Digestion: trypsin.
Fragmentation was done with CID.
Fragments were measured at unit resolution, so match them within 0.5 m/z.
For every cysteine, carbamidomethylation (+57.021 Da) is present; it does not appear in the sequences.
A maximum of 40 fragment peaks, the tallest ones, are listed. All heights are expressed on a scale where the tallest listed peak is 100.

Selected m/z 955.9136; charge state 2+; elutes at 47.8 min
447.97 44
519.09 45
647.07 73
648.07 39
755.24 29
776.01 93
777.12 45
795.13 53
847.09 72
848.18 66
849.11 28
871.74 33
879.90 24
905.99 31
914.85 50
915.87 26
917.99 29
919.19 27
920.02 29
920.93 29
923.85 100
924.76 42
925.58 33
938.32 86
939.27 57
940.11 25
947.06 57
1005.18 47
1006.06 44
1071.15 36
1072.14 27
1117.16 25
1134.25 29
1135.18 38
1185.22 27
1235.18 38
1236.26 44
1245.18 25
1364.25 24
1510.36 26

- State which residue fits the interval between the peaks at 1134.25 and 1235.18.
  A residue mass of 101.05, that of threonine (T), matches the observed gap of 100.93.

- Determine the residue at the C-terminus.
  Arginine (R).

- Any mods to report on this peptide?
  Yes (oxidation on M1).

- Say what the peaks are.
  447.97 [y3 +WSR]; 519.09 [y4 +A]; 647.07 [y5 +Q]; 776.01 [y6 +E]; 847.09 [y7 +A]; 917.99 [y8 +A]; 1005.18 [y9 +S]; 1134.25 [y10 +E]; 1235.18 [y11 +T]; 1364.25 [y12 +E]; 905.99 [b8]; 1135.18 [b11 +SAA]; 1117.16 [b11-H2O or y10-NH3]; 947.06 [p-H2O++]; 648.07 [y5 13C]

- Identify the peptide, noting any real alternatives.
  M(+15.99)GLNDETESAAEQAWSR
Estimated probability: 99%